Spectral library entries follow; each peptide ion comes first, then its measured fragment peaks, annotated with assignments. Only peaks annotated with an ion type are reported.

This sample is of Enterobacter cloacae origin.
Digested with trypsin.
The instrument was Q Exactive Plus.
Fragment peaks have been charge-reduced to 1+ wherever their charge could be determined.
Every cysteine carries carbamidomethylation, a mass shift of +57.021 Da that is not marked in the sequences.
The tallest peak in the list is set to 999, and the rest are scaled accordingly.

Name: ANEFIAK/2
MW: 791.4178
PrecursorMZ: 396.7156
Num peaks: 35
84.045 34 immonium E-H2O
84.082 218 immonium K-NH3
86.097 457 immonium L/I
87.056 57 immonium N
102.056 53 immonium E
120.081 243 immonium F
129.103 402 y1-H2O
130.087 281 y1-NH3
147.113 623 y1
158.093 107 a2
169.061 451 b2-NH3
186.088 461 b2
200.140 122 y2-H2O
201.124 44 y2-NH3
216.098 34 internal NE-CO
218.151 999 y2
233.165 57 internal FI-CO
244.094 110 internal NE
249.124 79 internal EF-CO
261.161 81 internal FI
277.118 231 internal EF
298.104 161 b3-NH3
315.129 83 b3
331.235 494 y3
372.194 74 internal EFI-H2O
387.715 71 prec-H2O 2+
390.204 78 internal EFI
391.162 263 internal NEF
445.175 88 b4-NH3
478.304 327 y4
504.243 39 internal NEFI
589.337 104 y5-H2O
607.347 430 y5
704.363 229 y6-NH3
721.388 244 y6
Estimated confidence: 99%

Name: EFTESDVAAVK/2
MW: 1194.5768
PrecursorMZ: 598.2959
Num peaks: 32
84.045 75 immonium E-H2O
84.082 73 immonium K-NH3
102.056 172 a1
120.081 306 immonium F
129.103 112 y1-H2O
130.087 106 y1-NH3
147.113 288 y1
203.103 179 internal TE-CO
213.087 108 internal TE-H2O
231.096 52 internal TE
242.151 27 internal VAA
246.181 202 y2
249.124 892 a2
259.108 259 b2-H2O
277.119 177 b2
286.141 35 internal DVA
302.135 33 internal SDV
317.219 226 y3
357.176 56 internal DVAA
360.156 289 b3-H2O
373.171 64 internal SDVA
388.256 308 y4
433.157 34 internal TESD
487.325 209 y5
489.201 48 b4-H2O
602.351 226 y6
689.384 999 y7
800.419 151 y8-H2O
818.427 490 y8
901.464 109 y9-H2O
919.474 645 y9
1048.535 52 y10-H2O
Estimated confidence: 99%

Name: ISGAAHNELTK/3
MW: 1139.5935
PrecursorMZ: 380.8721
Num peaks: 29
84.045 42 immonium E-H2O
84.082 146 immonium K-NH3
86.097 999 immonium L/I
101.072 116 internal GA-CO
110.072 86 immonium H
116.071 22 y2-NH3 2+
117.066 22 internal SG-CO
129.067 25 internal GA
129.103 177 y1-H2O
130.087 117 y1-NH3
143.082 34 internal AA
145.061 79 internal SG
147.113 171 y1
173.129 116 a2
201.124 64 b2
216.099 134 internal SGA
230.151 27 a3
248.161 87 y2
361.246 22 y3
494.238 21 internal HNEL
604.332 89 y5
741.391 231 y6
752.373 32 a8
780.365 52 b8
812.428 168 y7
883.469 69 y8
940.487 137 y9
1009.514 34 y10-H2O
1027.520 268 y10
Estimated confidence: 99%

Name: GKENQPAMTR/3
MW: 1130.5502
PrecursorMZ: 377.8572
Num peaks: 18
84.045 659 immonium E-H2O
84.082 999 immonium K-NH3
87.056 218 immonium N
101.072 336 immonium Q
102.055 117 immonium E
104.053 113 immonium M
112.088 114 immonium R-NH3
158.092 109 y1-NH3
169.097 96 b2-NH3
175.119 679 y1
186.124 198 b2
259.141 157 y2-NH3
276.167 278 y2
407.207 759 y3
478.246 609 y4
540.242 94 b5-NH3
557.272 128 b5
575.299 944 y5
Estimated confidence: 99%

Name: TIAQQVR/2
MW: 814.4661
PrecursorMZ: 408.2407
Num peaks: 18
72.082 22 immonium V
74.061 42 a1
84.045 32 immonium Q-NH3
86.097 116 immonium L/I
101.072 109 immonium Q
175.119 75 y1
187.145 979 a2
200.104 34 internal AQ
215.139 136 b2
274.188 20 y2
328.163 27 internal AQQ
385.222 13 y3-NH3
402.247 60 y3
513.280 11 y4-NH3
530.307 102 y4
584.317 30 y5-NH3
601.343 999 y5
714.429 16 y6
Estimated confidence: 99%